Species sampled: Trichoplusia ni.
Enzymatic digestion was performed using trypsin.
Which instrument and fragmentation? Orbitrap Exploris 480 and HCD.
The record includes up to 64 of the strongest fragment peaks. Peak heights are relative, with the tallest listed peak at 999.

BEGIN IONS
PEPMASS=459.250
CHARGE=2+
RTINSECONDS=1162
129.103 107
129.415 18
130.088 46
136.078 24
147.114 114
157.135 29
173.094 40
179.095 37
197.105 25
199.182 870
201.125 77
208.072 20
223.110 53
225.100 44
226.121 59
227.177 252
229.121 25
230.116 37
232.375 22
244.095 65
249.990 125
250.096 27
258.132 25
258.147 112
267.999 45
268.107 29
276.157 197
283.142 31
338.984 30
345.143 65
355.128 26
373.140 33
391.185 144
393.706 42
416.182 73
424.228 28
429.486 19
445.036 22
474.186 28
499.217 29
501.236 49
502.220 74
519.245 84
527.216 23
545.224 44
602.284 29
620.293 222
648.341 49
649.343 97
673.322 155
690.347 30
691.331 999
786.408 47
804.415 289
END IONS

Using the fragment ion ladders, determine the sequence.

The precursor ion (m/z 459.250, charge 2+) has a neutral mass of 916.485 Da.

The y series goes from the C-terminus, and its starting value is water plus a proton (19.018):
y1 147.114: +128.096 = K
y2 276.157: +129.043 = E
y3 391.185: +115.028 = D
y4 519.245: +128.060 = Q
y5 620.293: +101.048 = T
y6 691.331: +71.038 = A
y7 804.415: +113.084 = L/I
Delta mass, final y ion to intact peptide (MH+): 113.08 = L/I

The peptide in the match is LLATQDEK, at 916.487 Da by calculation. Telling L from I takes more than these masses.

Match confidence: confident, 99%
Fragment ions: 129.10 y1-H2O, 130.09 y1-NH3, 147.11 y1, 173.09 int(AT), 199.18 a2, 227.18 b2, 230.12 int(TQ), 244.10 int(QD), 258.15 y2-H2O, 276.16 y2, 345.14 int(TQD), 355.13 int(QDE-H2O), 373.14 int(QDE), 391.19 y3, 393.71 y7-H2O^2+, 416.18 int(ATQD), 474.19 int(TQDE), 501.24 y4-H2O, 502.22 y4-NH3, 519.25 y4, 602.28 y5-H2O, 620.29 y5, 673.32 y6-H2O, 691.33 y6, 786.41 y7-H2O, 804.42 y7